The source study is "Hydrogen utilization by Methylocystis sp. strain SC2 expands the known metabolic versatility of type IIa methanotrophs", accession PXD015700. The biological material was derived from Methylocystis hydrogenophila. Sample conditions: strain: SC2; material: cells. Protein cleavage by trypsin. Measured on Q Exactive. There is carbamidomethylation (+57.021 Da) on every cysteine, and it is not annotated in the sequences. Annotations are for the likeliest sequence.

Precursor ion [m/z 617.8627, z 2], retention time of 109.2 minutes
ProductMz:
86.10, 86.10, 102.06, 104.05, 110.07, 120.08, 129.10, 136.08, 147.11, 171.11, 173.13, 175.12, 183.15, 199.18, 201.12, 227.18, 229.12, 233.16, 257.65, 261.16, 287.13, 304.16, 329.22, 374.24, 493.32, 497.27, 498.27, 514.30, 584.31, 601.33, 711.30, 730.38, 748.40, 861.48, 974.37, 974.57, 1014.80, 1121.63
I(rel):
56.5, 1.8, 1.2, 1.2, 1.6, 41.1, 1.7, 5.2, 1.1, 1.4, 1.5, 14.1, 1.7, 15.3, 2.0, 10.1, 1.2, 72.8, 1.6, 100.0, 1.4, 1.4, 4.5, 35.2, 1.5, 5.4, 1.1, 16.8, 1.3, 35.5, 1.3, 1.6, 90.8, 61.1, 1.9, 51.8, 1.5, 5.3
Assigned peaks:
175.12  y1+
304.16  y2+
514.30  y4+
601.33  y5+
748.40  y6+
861.48  y7+
974.57  y8+
1121.63  y9+
261.16  b2+
374.24  b3+
287.13  y2-NH3+
497.27  y4-NH3+
584.31  y5-NH3+
730.38  y6-H2O+
233.16  a2+
199.18  LL-CO internal
227.18  LL internal
86.10  imm. L/I
102.06  imm. E
120.08  imm. F
Interpretation: LFLLFSPIER, 75% / LFLLFSPLER, 20%
Mass alone cannot separate the I and L versions.